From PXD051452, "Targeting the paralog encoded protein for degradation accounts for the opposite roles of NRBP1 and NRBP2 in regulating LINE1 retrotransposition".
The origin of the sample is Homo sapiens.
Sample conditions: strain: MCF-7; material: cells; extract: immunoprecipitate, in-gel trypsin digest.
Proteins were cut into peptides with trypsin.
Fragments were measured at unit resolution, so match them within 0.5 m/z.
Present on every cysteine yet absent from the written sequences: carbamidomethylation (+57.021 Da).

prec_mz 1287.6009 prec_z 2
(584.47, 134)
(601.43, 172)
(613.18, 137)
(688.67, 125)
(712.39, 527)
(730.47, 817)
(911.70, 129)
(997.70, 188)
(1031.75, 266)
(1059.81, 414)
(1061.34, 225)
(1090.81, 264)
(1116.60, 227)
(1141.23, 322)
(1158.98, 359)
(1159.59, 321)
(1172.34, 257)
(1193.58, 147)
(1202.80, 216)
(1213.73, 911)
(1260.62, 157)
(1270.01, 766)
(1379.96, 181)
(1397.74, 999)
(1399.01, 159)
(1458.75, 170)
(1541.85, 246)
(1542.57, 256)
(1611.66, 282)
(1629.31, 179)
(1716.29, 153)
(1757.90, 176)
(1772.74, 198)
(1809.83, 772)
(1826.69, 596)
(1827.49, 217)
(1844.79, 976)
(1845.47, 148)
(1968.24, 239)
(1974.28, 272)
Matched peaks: 1397.74 is y13 | 1844.79 is b20 | 1213.73 is y11 | 730.47 is y6 | 712.39 is y6-H2O | 1059.81 is y9 | 1158.98 is y23²⁺ | 1974.28 is y20 | 1090.81 is b12 | 1541.85 is y15 | 1116.60 is y10 | 1202.80 is y24²⁺ | 1772.74 is y18 | 601.43 is b6 | 1458.75 is b16 | 1193.58 is y24-H2O²⁺ | 688.67 is b7
Putative peptide: AVSEDVSNGSSGSPSPGDTLPW[Oxidation]NLGK (weak, 55%); else AVSEDVSNGSSGSPSPGDTLP[Oxidation]WNLGK (very weak, 15%)
Same sequence; the site is what is uncertain.